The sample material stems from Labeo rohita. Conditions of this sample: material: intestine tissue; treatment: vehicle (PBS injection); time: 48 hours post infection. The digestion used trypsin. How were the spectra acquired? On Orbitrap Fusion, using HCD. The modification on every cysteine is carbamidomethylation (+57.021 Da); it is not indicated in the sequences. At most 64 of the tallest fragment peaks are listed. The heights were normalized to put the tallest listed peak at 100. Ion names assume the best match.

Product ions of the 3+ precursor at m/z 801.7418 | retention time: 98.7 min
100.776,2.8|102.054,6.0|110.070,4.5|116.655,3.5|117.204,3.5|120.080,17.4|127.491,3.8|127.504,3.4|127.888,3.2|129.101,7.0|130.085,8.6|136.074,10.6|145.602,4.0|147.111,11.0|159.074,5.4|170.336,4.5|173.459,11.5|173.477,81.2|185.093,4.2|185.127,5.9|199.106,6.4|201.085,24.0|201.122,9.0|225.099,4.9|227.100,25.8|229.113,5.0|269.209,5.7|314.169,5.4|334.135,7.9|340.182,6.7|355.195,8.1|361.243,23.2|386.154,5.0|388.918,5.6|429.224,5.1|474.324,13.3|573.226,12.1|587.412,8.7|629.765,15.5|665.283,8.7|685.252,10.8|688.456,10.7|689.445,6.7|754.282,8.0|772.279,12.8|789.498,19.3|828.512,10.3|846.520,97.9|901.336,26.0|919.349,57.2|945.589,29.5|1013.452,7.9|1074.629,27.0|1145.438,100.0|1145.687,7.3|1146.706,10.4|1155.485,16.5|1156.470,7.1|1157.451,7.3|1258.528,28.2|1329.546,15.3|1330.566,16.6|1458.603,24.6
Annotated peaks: 102.054 imm. E, 110.070 imm. H, 120.080 imm. F, 129.101 y1-H2O, 130.085 y1-NH3, 136.074 imm. Y, 147.111 y1, 159.074 int. GT, 185.127 int. LA, 199.106 int. PE-CO, 201.085 int. AE, 227.100 int. PE, 314.169 int. ELA, 340.182 int. PEL, 361.243 y3, 474.324 y4, 573.226 b10²⁺, 587.412 y5, 629.765 b11²⁺, 665.283 b12²⁺, 685.252 b6, 688.456 y6, 754.282 b7-H2O, 772.279 b7, 789.498 y7, 828.512 y8-H2O, 846.520 y8, 901.336 b8-H2O, 919.349 b8, 945.589 y9, 1013.452 b19-NH3²⁺, 1074.629 y10, 1145.438 b10, 1258.528 b11, 1329.546 b12, 1458.603 b13
Top candidate: [-17.0265]-QDYGTHSFPELAEVGTTLLTIK - high, 99%
Molecular formula: C109H167N25O36
Calculated mass: 2402.2006 Da
Mass error: +1.3 ppm
Matched intensity: 74%
Bond coverage: 14 of 21
Order taken from the database: Q1-H6, P9-E10, T20-I21